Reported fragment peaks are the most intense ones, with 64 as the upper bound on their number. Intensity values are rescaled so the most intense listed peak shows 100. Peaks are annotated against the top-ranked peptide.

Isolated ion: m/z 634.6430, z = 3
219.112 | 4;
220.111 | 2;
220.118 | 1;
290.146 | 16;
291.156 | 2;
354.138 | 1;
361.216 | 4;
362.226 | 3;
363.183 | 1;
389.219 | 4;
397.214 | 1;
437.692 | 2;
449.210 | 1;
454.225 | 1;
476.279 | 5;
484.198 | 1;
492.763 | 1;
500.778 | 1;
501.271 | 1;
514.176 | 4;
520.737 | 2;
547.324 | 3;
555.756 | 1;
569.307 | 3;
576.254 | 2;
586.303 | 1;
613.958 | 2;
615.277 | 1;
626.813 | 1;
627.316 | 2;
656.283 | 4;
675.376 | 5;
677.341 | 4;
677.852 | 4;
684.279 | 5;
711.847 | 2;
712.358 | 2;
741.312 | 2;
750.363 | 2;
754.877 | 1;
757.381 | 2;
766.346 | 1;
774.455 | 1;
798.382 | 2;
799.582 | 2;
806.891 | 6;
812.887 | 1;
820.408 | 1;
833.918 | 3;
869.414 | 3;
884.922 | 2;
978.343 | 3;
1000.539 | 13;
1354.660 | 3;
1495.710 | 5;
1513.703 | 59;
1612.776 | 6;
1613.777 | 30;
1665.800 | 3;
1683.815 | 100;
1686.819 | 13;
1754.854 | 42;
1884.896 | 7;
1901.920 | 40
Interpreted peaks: 476.279 (y4) | 547.324 (y5 +A) | 675.376 (y6 +Q) | 774.455 (y7 +V) | 1000.539 (y9 +PE) | 500.778 (y9^2) | 569.307 (y10^2 +H) | 626.813 (y11^2 +D) | 677.341 (y12^2 +T) | 1513.703 (y13 +C[Carbamidomethyl]) | 1612.776 (y14 +V) | 806.891 (y14^2) | 1683.815 (y15 +A) | 1754.854 (y16 +A) | 219.112 (b2 +FA) | 290.146 (b3 +A) | 389.219 (b4 +V) | 1495.710 (y13-H2O) | 798.382 (y14-NH3^2) | 1665.800 (y15-H2O) | 869.414 (y16-NH3^2) | 1901.920 (precursor) | 354.138 (internal TDH)
Proposed peptide: FAAVC[Carbamidomethyl]TDHPEVQALTSR
Est. probability: 0.99
Mods: carbamidomethylation on C5; Theoretical neutral mass: 1900.9101 Da; Precursor error: -1.6 ppm; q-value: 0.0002; Source protein: UDP-N-acetylmuramate--L-alanine ligase (murC, B8H086); Location: 218-234; Protein's organism: Caulobacter vibrioides; Cleavage: one end was not made by the enzyme

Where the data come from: Origin (species): Caulobacter vibrioides NA1000. Protease for the digest: trypsin. Acquired on timsTOF Pro.